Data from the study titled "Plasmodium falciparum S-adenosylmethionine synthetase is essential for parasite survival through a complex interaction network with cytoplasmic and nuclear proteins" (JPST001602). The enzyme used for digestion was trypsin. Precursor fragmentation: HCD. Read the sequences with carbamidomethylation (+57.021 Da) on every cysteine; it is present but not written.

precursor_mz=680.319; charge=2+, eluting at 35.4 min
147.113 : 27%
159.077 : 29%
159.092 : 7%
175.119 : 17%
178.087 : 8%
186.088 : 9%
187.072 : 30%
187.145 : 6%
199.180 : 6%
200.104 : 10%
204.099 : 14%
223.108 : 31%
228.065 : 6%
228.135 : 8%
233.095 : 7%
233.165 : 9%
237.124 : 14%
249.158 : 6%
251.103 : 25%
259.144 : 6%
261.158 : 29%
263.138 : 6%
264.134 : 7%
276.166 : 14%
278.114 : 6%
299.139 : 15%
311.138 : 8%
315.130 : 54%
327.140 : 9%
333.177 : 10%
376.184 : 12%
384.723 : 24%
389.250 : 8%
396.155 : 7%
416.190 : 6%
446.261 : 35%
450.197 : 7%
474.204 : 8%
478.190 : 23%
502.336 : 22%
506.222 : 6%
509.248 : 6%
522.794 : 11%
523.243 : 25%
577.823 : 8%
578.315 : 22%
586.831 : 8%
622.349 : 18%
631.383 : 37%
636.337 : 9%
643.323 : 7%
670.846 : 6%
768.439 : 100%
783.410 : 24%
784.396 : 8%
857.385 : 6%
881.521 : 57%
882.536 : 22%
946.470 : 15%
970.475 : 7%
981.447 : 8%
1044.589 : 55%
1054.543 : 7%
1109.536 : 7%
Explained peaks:
| m/z | ion |
|---|---|
| 147.11 | y1+ |
| 261.16 | y2+ |
| 376.18 | y3+ |
| 636.34 | y5+ |
| 783.41 | y6+ |
| 946.47 | y7+ |
| 1109.54 | y8+ |
| 251.10 | b2+ |
| 506.22 | y4-NH3+ |
| 233.10 | b2-H2O+ |
| 396.16 | b3-H2O+ |
| 223.11 | a2+ |
| 474.20 | int YYF |
Best hit: YSYYFIFDNK (99%)
Modifications: none
Calculated monoisotopic mass: 1358.6183 Da
Intensity explained: 19%
Bond coverage: 7 of 9
Neutral mass: 1358.623 Da